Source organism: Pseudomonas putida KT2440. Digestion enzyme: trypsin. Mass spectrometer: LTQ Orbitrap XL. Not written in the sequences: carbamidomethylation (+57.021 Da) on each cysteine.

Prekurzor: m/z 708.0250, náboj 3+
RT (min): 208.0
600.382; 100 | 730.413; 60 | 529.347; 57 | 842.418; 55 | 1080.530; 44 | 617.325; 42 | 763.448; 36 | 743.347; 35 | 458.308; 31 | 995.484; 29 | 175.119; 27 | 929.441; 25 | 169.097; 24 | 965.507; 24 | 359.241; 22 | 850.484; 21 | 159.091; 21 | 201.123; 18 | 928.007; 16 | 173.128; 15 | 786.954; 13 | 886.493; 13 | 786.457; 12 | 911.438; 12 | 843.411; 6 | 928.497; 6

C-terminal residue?
The residue is arginine (R).

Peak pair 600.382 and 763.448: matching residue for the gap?
A difference of 163.066 is observed; it matches tyrosine (Y), residue mass 163.063.

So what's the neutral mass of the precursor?
Take the m/z, subtract 1.00728, multiply what remains by 3, and you get 2121.053 Da.

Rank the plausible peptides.
DVRGEWVSLDDSYAAVLAR, probability 99%

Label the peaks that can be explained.
600.382 → y6
529.347 → y5
842.418 → b7
1080.530 → y10
763.448 → y7
743.347 → b6
458.308 → y4
175.119 → y1
929.441 → b8
965.507 → y9
359.241 → y3
850.484 → y8
159.091 → immonium W
201.123 → internal-SL
173.128 → internal-SL-CO
911.438 → b8-H2O

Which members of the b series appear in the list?
b6, b7 and b8.

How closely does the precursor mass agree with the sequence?
The deviation from the calculated m/z of 708.0236 is +1.9 ppm.

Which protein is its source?
33 kDa chaperonin (hslO, Q88R81), residues 19 to 37.

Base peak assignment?
The signal at m/z 600.382 is annotated y6: the last 6 residues (AAVLAR), charge 1+.